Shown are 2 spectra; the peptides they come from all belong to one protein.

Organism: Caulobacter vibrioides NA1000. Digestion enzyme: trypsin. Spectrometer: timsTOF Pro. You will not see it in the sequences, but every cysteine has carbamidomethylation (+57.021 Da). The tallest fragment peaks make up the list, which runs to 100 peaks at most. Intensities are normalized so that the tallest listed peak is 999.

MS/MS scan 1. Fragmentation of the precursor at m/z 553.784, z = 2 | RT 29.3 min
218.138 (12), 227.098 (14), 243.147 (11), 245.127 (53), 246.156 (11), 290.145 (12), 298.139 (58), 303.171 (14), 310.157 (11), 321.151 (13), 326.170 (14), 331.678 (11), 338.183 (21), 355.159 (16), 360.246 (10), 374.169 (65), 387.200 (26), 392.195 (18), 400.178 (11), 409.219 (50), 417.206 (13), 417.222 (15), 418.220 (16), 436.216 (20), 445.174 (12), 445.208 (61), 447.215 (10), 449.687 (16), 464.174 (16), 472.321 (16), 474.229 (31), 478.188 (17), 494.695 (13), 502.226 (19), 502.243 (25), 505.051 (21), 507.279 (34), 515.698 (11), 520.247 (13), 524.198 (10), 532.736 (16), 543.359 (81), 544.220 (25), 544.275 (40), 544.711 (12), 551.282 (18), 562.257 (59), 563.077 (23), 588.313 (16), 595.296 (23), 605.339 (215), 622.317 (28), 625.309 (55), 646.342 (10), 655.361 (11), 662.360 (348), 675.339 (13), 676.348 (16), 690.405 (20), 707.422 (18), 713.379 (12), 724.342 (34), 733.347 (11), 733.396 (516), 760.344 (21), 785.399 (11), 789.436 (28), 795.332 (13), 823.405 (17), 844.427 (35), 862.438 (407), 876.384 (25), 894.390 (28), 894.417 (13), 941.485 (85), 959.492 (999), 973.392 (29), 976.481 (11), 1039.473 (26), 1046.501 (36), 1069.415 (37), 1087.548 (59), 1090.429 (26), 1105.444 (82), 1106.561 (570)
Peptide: FPEAGPVAYR
Match confidence: 0.99
Other possibilities: none
Fragment annotation: b2 at 245.127 | int. PEA at 298.139 | y5^2 at 303.171 | y2-NH3 at 321.151 | y2 at 338.183 | int. PEAG at 355.159 | b3 at 374.169 | y3-NH3 at 392.195 | y3 at 409.219 | b4 at 445.208 | b5 at 502.226 | int. PEAGPV at 551.282 | y5-NH3 at 588.313 | y5 at 605.339 | y6 at 662.360 | y7 at 733.396 | y8-H2O at 844.427 | y8 at 862.438 | y9-H2O at 941.485 | y9 at 959.492 | precursor at 1106.561

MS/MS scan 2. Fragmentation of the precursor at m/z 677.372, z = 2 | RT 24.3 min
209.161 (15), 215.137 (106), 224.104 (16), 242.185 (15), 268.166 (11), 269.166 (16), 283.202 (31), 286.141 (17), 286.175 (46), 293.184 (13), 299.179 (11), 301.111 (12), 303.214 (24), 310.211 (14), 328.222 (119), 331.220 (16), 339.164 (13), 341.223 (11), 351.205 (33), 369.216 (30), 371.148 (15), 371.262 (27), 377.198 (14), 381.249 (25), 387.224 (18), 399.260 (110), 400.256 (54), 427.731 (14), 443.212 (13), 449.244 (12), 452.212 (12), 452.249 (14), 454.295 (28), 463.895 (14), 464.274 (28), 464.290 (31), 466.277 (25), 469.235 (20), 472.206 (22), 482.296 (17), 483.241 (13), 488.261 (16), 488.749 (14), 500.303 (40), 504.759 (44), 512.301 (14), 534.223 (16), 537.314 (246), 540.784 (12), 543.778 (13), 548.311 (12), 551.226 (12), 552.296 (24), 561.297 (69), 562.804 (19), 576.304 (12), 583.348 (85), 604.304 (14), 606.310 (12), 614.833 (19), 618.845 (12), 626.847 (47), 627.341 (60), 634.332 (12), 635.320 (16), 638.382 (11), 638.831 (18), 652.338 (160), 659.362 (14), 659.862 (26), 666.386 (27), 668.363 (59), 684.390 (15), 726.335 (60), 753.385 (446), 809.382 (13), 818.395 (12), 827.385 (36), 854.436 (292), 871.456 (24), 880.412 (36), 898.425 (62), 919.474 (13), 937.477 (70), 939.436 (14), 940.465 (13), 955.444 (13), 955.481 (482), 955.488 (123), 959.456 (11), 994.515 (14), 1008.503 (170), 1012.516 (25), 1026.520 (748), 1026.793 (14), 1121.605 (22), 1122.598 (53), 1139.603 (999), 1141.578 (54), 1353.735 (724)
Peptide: TILATTTDAYRK
Match confidence: 0.99
Other possibilities: none
Fragment annotation: b2 at 215.137 | int. LAT-H2O at 268.166 | int. LAT at 286.175 | y2 at 303.214 | b3-H2O at 310.211 | b3 at 328.222 | a4 at 371.262 | y6^2 at 377.198 | b4-H2O at 381.249 | int. LATT at 387.224 | b4 at 399.260 | y3-NH3 at 449.244 | y3 at 466.277 | y8-H2O^2 at 469.235 | b5-H2O at 482.296 | b5 at 500.303 | y9-H2O^2 at 504.759 | y4 at 537.314 | y10-H2O^2 at 561.297 | b6-H2O at 583.348 | y11^2 at 626.847 | y5-H2O at 634.332 | y5-NH3 at 635.320 | y5 at 652.338 | precursor-H2O^2 at 668.363 | b7-H2O at 684.390 | y6 at 753.385 | y7 at 854.436 | y8-H2O at 937.477 | y8 at 955.481 | y9-H2O at 1008.503 | y9 at 1026.520 | y10-H2O at 1121.605 | y10 at 1139.603 | precursor at 1353.735

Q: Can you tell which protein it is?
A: Isoleucine--tRNA ligase (ileS, Q9AAA5).

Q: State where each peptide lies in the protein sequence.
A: TILATTTDAYRK (683-694), FPEAGPVAYR (819-828).

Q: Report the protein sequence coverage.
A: 22 out of 969 residues (2%).